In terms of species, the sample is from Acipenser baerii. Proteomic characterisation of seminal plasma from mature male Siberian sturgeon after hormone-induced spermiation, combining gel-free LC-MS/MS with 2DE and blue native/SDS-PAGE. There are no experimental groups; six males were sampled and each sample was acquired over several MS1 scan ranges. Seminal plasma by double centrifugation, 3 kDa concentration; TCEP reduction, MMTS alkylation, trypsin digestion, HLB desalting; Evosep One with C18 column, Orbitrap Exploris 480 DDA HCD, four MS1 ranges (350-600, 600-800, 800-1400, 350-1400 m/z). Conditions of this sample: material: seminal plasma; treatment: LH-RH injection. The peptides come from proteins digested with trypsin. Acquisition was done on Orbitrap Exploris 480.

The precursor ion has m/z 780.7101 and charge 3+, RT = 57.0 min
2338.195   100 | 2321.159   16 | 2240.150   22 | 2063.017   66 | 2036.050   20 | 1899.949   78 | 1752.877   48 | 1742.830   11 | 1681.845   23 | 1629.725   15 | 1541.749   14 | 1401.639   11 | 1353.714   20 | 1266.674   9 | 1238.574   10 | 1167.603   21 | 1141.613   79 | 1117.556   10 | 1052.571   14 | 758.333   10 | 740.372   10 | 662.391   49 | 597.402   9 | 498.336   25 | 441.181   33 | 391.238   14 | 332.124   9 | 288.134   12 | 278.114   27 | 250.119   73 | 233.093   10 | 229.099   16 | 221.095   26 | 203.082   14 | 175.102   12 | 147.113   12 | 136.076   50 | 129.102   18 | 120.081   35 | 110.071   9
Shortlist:
#1 NYYFAEAQSVDFKDPSFLAK | 99%
PTMs: none; Precursor error: -1.1 ppm; Share of listed intensity explained: 54%; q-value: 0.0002; Source protein: Heparin cofactor 2-like (Serpind1, A0AAD8CYI9); Position in protein: 239-258; Neutral mass: 2339.108 Da
Peaks accounted for:
2338.195   100 = ? | 2321.159   16 = ? | 2240.150   22 = ? | 2063.017   66 = y18 | 2036.050   20 = ? | 1899.949   78 = y17 | 1752.877   48 = y16 | 1742.830   11 = ? | 1681.845   23 = y15 | 1629.725   15 = ? | 1541.749   14 = ? | 1401.639   11 = ? | 1353.714   20 = y12 | 1266.674   9 = y11 | 1238.574   10 = ? | 1167.603   21 = y10 | 1141.613   79 = ? | 1117.556   10 = ? | 1052.571   14 = y9 | 758.333   10 = ? | 740.372   10 = ? | 662.391   49 = y6 | 597.402   9 = ? | 498.336   25 = ? | 441.181   33 = b3 | 391.238   14 = ? | 332.124   9 = ? | 288.134   12 = ? | 278.114   27 = b2 | 250.119   73 = a2 | 233.093   10 = ? | 229.099   16 = ? | 221.095   26 = ? | 203.082   14 = ? | 175.102   12 = ? | 147.113   12 = y1 | 136.076   50 = Y immonium | 129.102   18 = y1-H2O | 120.081   35 = F immonium | 110.071   9 = ?